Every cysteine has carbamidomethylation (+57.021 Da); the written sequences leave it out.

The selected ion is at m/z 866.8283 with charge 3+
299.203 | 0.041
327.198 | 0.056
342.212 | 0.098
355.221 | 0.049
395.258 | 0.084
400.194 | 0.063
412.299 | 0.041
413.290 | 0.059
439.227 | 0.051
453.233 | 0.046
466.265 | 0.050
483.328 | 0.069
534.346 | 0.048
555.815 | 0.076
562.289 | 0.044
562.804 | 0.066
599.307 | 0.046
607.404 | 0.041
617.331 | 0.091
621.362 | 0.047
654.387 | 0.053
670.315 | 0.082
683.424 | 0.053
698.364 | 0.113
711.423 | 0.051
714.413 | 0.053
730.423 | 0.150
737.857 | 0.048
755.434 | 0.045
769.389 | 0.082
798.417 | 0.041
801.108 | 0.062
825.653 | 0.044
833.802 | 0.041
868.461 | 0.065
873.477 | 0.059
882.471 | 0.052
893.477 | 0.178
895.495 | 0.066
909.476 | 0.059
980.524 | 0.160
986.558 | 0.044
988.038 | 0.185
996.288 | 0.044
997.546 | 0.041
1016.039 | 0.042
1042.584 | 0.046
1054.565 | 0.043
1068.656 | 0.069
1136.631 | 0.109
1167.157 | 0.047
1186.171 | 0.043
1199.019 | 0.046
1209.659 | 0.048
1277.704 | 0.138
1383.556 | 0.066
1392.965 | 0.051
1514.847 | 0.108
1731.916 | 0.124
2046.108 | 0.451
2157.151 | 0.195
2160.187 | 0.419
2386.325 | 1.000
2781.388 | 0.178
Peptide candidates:
1. VIGGLLAGQLYHVVVVSYLQSQVR - 90%
Elemental formula: C120H196N32O32 | Monoisotopic mass: 2597.4693 Da | Error: -2.4 ppm | Explained intensity: 44% | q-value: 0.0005 | Taxon: Mus musculus | Measured neutral mass: 2597.463 Da | Order not shown by the fragments: G8-Q9, L10-V13, Q20-R24
Assignments:
  299.203 a4
  327.198 b4
  400.194 internal YHV
  617.331 y5
  730.423 y6
  833.802 y23^3
  893.477 y7
  895.495 y15^2
  980.524 y8
  988.038 y17^2
  1136.631 y20^2
  1277.704 y11
  2046.108 y18
  2386.325 y22

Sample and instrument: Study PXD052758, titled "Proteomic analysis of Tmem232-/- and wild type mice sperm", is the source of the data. Species: Mus musculus. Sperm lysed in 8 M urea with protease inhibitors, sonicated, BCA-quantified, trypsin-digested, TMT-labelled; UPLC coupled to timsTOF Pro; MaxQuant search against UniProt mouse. Experimental condition: material: sperm from caudal epididymis; time: 8 weeks old; multiplexed genotypes: Tmem232 knockout and wild type. Digest: trypsin. What were the spectra measured on? timsTOF Pro. Multiply charged fragments may be listed at their singly charged m/z, since the data were charge-deconvoluted.